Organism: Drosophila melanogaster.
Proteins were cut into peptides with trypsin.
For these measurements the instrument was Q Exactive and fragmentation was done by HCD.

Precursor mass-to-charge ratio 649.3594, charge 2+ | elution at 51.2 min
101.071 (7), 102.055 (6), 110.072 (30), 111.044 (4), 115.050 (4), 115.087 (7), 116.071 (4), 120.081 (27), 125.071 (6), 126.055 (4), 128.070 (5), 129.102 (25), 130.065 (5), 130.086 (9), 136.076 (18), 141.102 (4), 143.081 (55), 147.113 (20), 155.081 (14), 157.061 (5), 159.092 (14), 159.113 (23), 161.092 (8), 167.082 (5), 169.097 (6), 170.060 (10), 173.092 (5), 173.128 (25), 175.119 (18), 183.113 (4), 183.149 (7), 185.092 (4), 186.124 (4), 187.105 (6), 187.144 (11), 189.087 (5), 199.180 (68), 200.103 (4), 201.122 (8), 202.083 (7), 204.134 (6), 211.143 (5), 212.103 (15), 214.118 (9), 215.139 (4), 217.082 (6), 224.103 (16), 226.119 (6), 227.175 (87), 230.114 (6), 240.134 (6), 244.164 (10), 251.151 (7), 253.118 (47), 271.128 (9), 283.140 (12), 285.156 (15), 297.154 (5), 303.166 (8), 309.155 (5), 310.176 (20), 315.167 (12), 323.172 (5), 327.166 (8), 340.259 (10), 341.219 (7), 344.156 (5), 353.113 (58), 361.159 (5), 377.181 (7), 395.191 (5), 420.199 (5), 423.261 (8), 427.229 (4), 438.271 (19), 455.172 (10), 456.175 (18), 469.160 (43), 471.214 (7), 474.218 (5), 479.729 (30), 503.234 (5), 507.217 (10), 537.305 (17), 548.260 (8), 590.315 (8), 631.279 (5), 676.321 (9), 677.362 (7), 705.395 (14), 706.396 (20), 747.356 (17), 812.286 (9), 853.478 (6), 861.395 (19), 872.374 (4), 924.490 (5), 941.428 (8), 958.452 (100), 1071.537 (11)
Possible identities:
1. LIIPNAQQMNR, 0.99
Modifications: none | Elemental formula: C55H96N18O16S | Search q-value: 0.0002 | Measured neutral mass: 1296.704 Da
Explained peaks:
* 175.119 = y1
* 420.199 = y3
* 548.260 = y4
* 676.321 = y5
* 747.356 = y6
* 861.395 = y7
* 958.452 = y8
* 479.729 = y8²⁺
* 1071.537 = y9
* 227.175 = b2
* 340.259 = b3
* 941.428 = y8-NH3
* 471.214 = y8-NH3²⁺
* 199.180 = a2
* 283.140 = int(PNA)
* 438.271 = int(IIPN)
* 101.071 = immonium Q